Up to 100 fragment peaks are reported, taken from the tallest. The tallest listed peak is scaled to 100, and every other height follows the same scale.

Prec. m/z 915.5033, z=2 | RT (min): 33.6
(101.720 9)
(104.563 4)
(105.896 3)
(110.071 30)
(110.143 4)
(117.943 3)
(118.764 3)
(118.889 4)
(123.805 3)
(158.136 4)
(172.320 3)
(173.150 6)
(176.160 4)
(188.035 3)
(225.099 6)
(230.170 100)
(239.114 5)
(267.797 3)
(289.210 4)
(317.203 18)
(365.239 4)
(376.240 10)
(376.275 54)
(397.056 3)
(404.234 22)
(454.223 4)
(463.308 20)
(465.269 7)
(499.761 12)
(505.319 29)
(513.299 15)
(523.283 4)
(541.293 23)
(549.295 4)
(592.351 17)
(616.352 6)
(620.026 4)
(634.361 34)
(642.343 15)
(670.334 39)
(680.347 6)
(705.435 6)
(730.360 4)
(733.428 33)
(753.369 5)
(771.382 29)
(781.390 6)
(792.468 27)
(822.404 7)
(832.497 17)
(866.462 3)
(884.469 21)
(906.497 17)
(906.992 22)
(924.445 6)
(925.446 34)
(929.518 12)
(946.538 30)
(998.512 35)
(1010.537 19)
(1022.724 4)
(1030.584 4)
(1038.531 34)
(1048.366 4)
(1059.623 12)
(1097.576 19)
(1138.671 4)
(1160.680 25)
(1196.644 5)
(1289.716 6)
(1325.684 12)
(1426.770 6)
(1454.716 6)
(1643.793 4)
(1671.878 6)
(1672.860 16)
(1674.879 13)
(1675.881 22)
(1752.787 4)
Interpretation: [+229.1629]-SSHETLNVVEEK[+229.1629]
Assignment confidence: 0.99
Modified residues: a TMT 6/10/11-plex tag on the N-terminus and a TMT 6/10/11-plex tag on K12
Formula: C73[13C]8H134N18[15N]2O27
Calculated monoisotopic mass: 1828.9936 Da
Error: -0.9 ppm
Intensity explained: 68%
Backbone bonds with an ion: 11 of 11
Measured neutral mass: 1828.992 Da
Peak labels:
| m/z | ion |
|---|---|
| 110.071 | H immonium |
| 225.099 | internal SH |
| 230.170 | tag ion |
| 289.210 | a1+ |
| 317.203 | b1+ |
| 376.240 | a2+ |
| 376.275 | y1+ |
| 404.234 | b2+ |
| 499.761 | b7++ |
| 505.319 | y2+ |
| 513.299 | a3+ |
| 523.283 | b3-H2O+ |
| 541.293 | b3+ |
| 549.295 | b8++ |
| 616.352 | y3-H2O+ |
| 634.361 | y3+ |
| 642.343 | a4+ |
| 670.334 | b4+ |
| 733.428 | y4+ |
| 753.369 | b5-H2O+ |
| 771.382 | b5+ |
| 832.497 | y5+ |
| 866.462 | b6-H2O+ |
| 884.469 | b6+ |
| 906.497 | p-H2O++ |
| 906.992 | p-NH3++ |
| 929.518 | y6-NH3+ |
| 946.538 | y6+ |
| 998.512 | b7+ |
| 1059.623 | y7+ |
| 1097.576 | b8+ |
| 1160.680 | y8+ |
| 1196.644 | b9+ |
| 1289.716 | y9+ |
| 1325.684 | b10+ |
| 1426.770 | y10+ |
| 1454.716 | b11+ |

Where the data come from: Organism: Rattus norvegicus. Protease: trypsin. Acquisition: HCD on Q Exactive.